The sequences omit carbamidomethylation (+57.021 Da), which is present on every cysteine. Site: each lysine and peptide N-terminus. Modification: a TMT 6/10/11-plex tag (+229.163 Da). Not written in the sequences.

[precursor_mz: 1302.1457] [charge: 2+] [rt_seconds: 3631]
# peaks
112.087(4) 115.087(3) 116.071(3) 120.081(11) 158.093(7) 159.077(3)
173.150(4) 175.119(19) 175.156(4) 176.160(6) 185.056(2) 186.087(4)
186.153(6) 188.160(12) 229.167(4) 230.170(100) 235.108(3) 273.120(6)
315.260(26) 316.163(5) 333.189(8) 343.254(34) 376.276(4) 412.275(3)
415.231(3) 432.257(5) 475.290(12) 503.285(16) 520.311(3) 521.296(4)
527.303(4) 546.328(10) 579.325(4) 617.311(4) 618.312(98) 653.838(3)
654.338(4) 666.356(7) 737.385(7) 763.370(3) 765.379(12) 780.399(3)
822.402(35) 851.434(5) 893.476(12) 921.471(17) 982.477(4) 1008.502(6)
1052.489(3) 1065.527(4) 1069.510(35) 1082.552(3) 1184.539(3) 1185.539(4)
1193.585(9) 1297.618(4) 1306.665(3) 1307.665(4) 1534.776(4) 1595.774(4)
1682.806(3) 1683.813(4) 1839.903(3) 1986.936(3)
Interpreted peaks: y1 +R = 175.119; y3 +GT = 333.189; y4 +V = 432.257; y5 +F = 579.325; y6 +S = 666.356; y7 +N = 780.399; y8 +A = 851.434; y9 +M = 982.477; y10 +S = 1069.510; y11 +D = 1184.539; y12 +I = 1297.618; y15 +GQL = 1595.774; y16 +S = 1682.806; b1 +L = 343.254; b2 +C = 503.285; b3 +D = 618.312; b4 +F = 765.379; b5 +G = 822.402; b6 +V = 921.471; b7 +S = 1008.502; b8 +G = 1065.527; b9 +Q = 1193.585; b10 +L = 1306.665; b12 +ID = 1534.776; y1-NH3 = 158.093; y3-NH3 = 316.163; y4-NH3 = 415.231; y7-NH3 = 763.370; y10-NH3 = 1052.489; a1 = 315.260; a2 = 475.290; a4 = 737.385; a6 = 893.476; internal GT = 159.077; internal GQ = 186.087; internal SF = 235.108; internal SGQ = 273.120; imm. R-NH3 = 112.087; imm. F = 120.081; tag ion = 230.170; y11 13C = 1185.539; b10 13C = 1307.665; y16 13C = 1683.813
Interpretation: LCDFGVSGQLIDSMANSFVGTR [firm]
PTMs: only the fixed ones | Mass error: +1.8 ppm | Matched intensity: 86% | Bond coverage: 20 of 21 | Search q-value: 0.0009 | Residues the ladder does not order: G20-T21

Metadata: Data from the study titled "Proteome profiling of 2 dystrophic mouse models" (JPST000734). Source species: Mus musculus. For digestion, trypsin was used. Note that the data were acquired on Q Exactive with HCD fragmentation.